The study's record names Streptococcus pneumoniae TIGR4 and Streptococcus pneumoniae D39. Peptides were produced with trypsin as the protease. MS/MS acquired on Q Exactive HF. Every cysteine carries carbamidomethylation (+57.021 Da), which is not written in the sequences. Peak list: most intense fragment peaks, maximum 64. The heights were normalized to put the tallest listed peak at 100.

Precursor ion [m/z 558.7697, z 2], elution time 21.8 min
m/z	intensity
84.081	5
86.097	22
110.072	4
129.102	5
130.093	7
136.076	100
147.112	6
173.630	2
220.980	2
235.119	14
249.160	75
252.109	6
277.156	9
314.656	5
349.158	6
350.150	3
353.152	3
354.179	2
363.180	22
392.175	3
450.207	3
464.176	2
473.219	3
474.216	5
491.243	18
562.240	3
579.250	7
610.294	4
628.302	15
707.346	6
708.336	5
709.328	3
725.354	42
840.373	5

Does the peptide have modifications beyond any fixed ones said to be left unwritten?
No reportable modification.

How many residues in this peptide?
Length: 9 residues.

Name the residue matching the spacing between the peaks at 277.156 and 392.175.
Spacing 115.019 -> aspartate (D), residue mass 115.027.

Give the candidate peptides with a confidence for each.
YIDPHNTEK
ID confidence: 99%

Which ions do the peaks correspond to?
84.08	imm K-NH3
86.10	imm L/I
110.07	imm H
129.10	y1-H2O
136.08	imm Y
147.11	y1
235.12	internal PH
249.16	a2
252.11	internal HN
277.16	b2
314.66	y5²⁺
349.16	internal PHN
353.15	internal HNT
354.18	y6-H2O²⁺
363.18	y6²⁺
392.18	b3
450.21	internal PHNT
474.22	y4-NH3
491.24	y4
579.25	internal PHNTE
610.29	y5-H2O
628.30	y5
707.35	y6-H2O
708.34	y6-NH3
725.35	y6
840.37	y7

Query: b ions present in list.
b2 and b3.

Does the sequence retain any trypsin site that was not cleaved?
None were missed.